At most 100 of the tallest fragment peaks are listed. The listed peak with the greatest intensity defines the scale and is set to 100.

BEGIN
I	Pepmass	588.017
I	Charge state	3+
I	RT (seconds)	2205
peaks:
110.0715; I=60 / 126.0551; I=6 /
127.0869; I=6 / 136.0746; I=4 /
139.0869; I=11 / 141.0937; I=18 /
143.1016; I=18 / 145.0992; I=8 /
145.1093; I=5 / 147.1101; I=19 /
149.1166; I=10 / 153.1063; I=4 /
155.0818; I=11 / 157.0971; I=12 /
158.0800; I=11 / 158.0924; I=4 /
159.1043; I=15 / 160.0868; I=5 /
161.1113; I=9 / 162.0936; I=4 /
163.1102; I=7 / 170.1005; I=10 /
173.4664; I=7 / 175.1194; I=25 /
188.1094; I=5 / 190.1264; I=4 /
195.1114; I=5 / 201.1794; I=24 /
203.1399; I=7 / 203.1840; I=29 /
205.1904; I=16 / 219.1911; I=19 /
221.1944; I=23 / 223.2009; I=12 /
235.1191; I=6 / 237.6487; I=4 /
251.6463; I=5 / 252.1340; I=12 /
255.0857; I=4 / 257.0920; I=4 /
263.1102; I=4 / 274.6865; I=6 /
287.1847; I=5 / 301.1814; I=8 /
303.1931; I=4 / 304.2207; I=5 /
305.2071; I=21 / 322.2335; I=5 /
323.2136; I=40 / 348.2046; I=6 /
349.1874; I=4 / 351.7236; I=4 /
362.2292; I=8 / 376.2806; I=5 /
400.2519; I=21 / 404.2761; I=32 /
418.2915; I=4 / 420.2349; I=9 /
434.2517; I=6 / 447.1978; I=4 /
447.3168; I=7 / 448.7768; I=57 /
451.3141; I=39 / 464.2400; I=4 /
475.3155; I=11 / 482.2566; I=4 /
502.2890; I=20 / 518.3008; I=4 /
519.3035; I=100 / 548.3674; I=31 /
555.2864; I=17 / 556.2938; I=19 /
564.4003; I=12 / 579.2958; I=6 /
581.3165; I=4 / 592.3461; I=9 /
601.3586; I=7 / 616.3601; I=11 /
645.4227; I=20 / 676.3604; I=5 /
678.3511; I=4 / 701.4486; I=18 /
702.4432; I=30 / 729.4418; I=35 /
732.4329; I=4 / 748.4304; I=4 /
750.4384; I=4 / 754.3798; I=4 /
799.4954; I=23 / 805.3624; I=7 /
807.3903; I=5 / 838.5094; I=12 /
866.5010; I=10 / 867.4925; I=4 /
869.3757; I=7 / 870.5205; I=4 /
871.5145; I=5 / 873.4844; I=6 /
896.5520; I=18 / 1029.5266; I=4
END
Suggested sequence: (itraq8)-VDPLHPPGPPK(itraq8) [firm, 99%]
Modified residues: an iTRAQ 8-plex tag on the N-terminus and an iTRAQ 8-plex tag on K11
Matched intensity: 49%
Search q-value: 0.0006
Neutral mass: 1761.029 Da
Cleavage: one end was not made by the enzyme
Residues the ladder does not order: none
Annotation: b2 = 519.3035 | immonium H = 110.0715 | y6²⁺ = 448.7768 | y3²⁺ = 323.2136 | y1 = 451.3141 | b4 = 729.4418 | b1 = 404.2761 | y2 = 548.3674 | y4 = 702.4432 | y5 = 799.4954 | y5²⁺ = 400.2519 | y3 = 645.4227 | y6 = 896.5520 | a4 = 701.4486 | a5 = 838.5094 | int(PPG) = 252.1340 | b3 = 616.3601 | int(PG) = 155.0818 | b5 = 866.5010 | y2²⁺ = 274.6865 | int(HP) = 235.1191 | int(PG-CO) = 127.0869 | a1 = 376.2806 | int(PP) = 195.1114 | int(PPGP) = 349.1874 | y4²⁺ = 351.7236

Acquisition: The sample derives from Sus scrofa domesticus. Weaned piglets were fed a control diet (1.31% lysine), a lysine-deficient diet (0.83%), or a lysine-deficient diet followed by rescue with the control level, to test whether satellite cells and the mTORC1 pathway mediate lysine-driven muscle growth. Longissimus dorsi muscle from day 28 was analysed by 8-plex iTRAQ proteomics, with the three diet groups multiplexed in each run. Conditions of this sample: run type: fraction series; strain: Duroc x Landrace x Large White crossbred; material: longissimus dorsi skeletal muscle; multiplexed diets: control (1.31% lysine), lysine deficiency (0.83% lysine), lysine rescue, pooled reference; fraction: 14. Peptides were produced with trypsin as the protease. Peptides were fragmented with HCD and the spectra were recorded on Orbitrap Fusion.